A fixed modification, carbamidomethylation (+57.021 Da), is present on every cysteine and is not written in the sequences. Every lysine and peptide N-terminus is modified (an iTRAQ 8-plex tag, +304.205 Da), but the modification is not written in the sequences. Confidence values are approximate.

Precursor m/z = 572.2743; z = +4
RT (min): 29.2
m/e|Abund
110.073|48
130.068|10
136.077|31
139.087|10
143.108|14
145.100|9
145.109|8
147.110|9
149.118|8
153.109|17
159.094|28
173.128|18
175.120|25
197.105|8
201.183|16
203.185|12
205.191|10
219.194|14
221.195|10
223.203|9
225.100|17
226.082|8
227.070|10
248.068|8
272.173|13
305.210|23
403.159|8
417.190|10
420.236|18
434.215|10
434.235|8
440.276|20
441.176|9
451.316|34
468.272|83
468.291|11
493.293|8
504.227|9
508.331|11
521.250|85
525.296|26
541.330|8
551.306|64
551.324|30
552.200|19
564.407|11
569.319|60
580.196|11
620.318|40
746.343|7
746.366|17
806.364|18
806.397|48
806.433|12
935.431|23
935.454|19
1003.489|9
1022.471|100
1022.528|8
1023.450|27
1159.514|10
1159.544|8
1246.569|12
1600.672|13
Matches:
* YTVQDESHSEWVSCVR	99%
PTMs: only the fixed ones | Calculated mass: 2285.0689 Da | Precursor error: -0.4 ppm | Backbone bonds with an ion: 11 of 15 | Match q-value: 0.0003 | Source protein: Small ribosomal subunit protein RACK1 (RACK1, A0ABI7Z9T3) | Protein positions: 247-262 | Organism: Felis catus | Neutral mass: 2285.068 Da
What each peak is: 1022.471 = y8; 521.250 = y4; 468.272 = b1; 551.306 = b2-H2O; 569.319 = b2; 806.397 = y6; 110.073 = imm(H); 620.318 = y5; 136.077 = imm(Y); 159.094 = imm(W); 175.120 = y1; 305.210 = whole tag; 935.431 = y7; 440.276 = a1; 225.100 = SH internal; 1600.672 = y13-H2O; 1246.569 = y10; 417.190 = y3-NH3; 434.215 = y3; 504.227 = y4-NH3; 441.176 = ESHS internal; 403.159 = SEW internal; 248.068 = SC internal; 1159.544 = y9; 541.330 = a2; 197.105 = SH-CO internal; 1022.528 = b6-H2O

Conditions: The material is from Felis catus. Sample conditions: time: 7 days post-infection. The protease used was trypsin. Which instrument? TripleTOF 5600.